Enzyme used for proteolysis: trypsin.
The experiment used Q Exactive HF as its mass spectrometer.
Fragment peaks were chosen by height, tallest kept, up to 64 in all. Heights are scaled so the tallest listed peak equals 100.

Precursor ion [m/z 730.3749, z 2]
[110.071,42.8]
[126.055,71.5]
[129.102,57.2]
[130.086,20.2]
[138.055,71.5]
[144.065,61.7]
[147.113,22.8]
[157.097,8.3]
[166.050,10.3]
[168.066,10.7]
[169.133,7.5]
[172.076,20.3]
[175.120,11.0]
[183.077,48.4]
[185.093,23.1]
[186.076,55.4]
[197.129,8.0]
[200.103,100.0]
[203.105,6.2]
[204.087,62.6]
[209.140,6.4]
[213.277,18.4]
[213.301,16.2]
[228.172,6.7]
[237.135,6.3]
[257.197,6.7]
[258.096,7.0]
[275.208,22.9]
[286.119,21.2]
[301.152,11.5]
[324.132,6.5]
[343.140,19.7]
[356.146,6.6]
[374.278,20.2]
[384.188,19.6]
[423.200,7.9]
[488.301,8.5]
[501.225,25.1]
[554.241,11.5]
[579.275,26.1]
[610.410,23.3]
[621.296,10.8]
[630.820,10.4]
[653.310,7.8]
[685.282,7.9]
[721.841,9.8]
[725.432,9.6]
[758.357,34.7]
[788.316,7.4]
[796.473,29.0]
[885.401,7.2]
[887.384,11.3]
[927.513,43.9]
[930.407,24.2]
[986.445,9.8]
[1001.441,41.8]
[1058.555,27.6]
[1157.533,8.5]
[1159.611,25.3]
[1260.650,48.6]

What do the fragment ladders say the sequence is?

The 2+ precursor at m/z 730.3749 corresponds to a neutral mass of 1458.735 Da.

Starting from water plus a proton (19.018), the y series reads from the C-terminus:
y1 147.113: +128.095 = K
y2 275.208: +128.095 = K
y3 374.278: +99.070 = V
y5 610.410: +236.132 = a gap consistent with H + V
y6 725.432: +115.022 = D
y7 796.473: +71.041 = A
y8 927.513: +131.040 = M
y9 1058.555: +131.042 = M
y10 1159.611: +101.056 = T
y11 1260.650: +101.039 = T
Between the last y ion and the whole peptide (MH+): 199.09 = a gap consistent with A + Q

The b series is read from the N-terminus and starts from a proton (1.007):
b2 200.103: +199.096 = a gap consistent with A + Q
b3 301.152: +101.049 = T

So far the sequence reads (199.096 Da)TTMMAD(236.132 Da)VKK, with masses in place of the unread parts.

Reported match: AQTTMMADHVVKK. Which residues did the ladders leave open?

199.096 = AQ (calculated 199.096)
236.132 = HV (calculated 236.127)
Peptide mass: 1458.732 Da (calculated).

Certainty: 0.99
Marked peaks: y1 +K (147.113), y2 +K (275.208), y3 +V (374.278), y5 +HV (610.410), y6 +D (725.432), y7 +A (796.473), y8 +M (927.513), y9 +M (1058.555), y10 +T (1159.611), y11 +T (1260.650), y11++ (630.820), b2 +AQ (200.103), b3 +T (301.152), y1-H2O (129.102), y1-NH3 (130.086), y2-H2O (257.197), b2-NH3 (183.077), b4-H2O (384.188), internal-ADH (324.132), internal-ADHV (423.200), H immonium (110.071)